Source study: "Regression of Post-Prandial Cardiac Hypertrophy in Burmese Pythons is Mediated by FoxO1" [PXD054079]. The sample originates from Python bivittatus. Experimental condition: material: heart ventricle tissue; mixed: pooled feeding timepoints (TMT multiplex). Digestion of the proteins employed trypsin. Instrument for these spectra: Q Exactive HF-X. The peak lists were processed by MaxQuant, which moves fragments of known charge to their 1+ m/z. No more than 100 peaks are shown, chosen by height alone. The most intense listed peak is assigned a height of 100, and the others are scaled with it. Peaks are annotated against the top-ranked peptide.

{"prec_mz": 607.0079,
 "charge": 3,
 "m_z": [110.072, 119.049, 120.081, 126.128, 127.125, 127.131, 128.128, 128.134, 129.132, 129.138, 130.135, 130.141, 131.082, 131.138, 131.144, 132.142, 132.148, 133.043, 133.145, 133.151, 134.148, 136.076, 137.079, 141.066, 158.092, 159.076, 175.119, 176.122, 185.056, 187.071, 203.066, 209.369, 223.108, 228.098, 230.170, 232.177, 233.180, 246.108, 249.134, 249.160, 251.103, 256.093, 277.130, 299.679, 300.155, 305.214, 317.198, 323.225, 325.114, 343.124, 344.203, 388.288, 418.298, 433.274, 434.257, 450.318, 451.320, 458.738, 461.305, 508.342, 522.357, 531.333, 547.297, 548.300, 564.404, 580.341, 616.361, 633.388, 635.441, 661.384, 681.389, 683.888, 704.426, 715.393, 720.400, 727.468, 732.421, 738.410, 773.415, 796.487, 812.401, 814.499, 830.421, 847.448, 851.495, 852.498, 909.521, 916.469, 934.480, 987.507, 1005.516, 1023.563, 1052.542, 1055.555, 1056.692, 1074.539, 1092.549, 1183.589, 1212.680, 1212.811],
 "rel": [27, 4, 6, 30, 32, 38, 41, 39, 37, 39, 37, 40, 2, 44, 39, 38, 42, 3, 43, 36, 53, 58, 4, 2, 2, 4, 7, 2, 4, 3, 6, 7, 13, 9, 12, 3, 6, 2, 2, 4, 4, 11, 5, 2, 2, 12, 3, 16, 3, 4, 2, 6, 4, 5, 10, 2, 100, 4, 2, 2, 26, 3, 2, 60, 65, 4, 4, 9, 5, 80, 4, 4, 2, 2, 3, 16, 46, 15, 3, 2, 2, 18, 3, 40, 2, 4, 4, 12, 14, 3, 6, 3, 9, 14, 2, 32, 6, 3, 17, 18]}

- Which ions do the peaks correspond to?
  126.128  tag reporter
127.125  tag reporter
127.131  tag reporter
128.128  tag reporter
128.134  tag reporter
129.132  tag reporter
129.138  tag reporter
130.135  tag reporter
130.141  tag reporter
131.082  int(SA-CO)
131.138  tag reporter
131.144  tag reporter
132.142  tag reporter
132.148  tag reporter
133.145  tag reporter
133.151  tag reporter
134.148  tag reporter
136.076  imm Y
137.079  imm Y isotope
141.066  int(SA-H2O)
159.076  int(SA)
185.056  int(DS-H2O)
187.071  int(AD)
203.066  int(DS)
223.108  int(SY-CO)
228.098  int(SAS-H2O)
246.108  int(SAS)
251.103  int(SY)
300.155  int(LAD)
305.214  tag ion
434.257  b1
451.320  y1
548.300  b2
564.404  y2
633.388  a3
661.384  b3
704.426  a4
715.393  b4-NH3
727.468  y3
732.421  b4
796.487  y4-H2O
814.499  y4
830.421  b5-NH3
847.448  b5
916.469  b6-H2O
934.480  b6
987.507  b7-H2O
1005.516  b7
1074.539  b8-H2O
1092.549  b8

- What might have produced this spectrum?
  * (+304.21)-ENLADSASYLK(+304.21), confident, 99%